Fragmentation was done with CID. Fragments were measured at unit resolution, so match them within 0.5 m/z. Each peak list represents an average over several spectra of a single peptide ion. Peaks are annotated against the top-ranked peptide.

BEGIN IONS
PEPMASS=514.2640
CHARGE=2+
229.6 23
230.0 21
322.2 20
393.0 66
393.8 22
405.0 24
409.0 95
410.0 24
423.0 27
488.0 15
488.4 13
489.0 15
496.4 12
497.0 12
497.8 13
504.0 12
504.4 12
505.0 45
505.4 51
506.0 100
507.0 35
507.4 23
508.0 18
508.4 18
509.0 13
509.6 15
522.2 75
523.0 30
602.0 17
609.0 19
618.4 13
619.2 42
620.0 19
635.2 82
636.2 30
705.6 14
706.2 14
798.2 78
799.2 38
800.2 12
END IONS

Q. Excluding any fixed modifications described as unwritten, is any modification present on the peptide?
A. No, there is none to report.

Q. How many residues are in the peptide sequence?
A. Number of residues: 8.

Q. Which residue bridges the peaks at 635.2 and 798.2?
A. The gap is 163.0, which matches tyrosine (Y), residue mass 163.1.

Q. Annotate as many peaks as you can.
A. 322.2: y2 +FR, 409.0: y3 +S, 522.2: y4 +L, 635.2: y5 +L, 798.2: y6 +Y, 230.0: b2 +ND, 393.0: b3 +Y, 506.0: b4 +L, 619.2: b5 +L, 706.2: b6 +S, 488.0: b4-H2O, 505.4: prec-H2O++, 410.0: y3 iso1, 507.0: b4 iso1, 636.2: y5 iso1, 799.2: y6 iso1

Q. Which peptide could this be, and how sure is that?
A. NDYLLSFR
Probability: 0.99

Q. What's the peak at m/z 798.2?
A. The ion y6 accounts for m/z 798.2: the last 6 residues (YLLSFR), charge 1+.

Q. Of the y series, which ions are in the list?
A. y2, y3, y4, y5 and y6.

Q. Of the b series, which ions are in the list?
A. b2, b3, b4, b5 and b6.